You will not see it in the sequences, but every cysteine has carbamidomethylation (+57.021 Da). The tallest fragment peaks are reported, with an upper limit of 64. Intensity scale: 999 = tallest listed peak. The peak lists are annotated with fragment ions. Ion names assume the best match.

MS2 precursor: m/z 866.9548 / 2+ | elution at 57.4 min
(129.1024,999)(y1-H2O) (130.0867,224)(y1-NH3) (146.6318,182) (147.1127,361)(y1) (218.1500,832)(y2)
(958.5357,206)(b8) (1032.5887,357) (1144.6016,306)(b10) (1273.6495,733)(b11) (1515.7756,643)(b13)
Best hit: VRDLTPYLGQ(deam)EIEAK (0.90)
Modified residues: deamidation on Q10 | Elemental formula: C77H125N19O26 | Error: -5.3 ppm | Bonds covered: 5 of 14 | Observed mass: 1731.895 Da | Residues the ladder does not order: V1-L8, G9-Q10, I12-E13

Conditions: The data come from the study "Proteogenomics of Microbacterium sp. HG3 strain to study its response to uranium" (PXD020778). organism=Microbacterium sp. Proteolysis was carried out with trypsin. What were the spectra measured on? Q Exactive HF.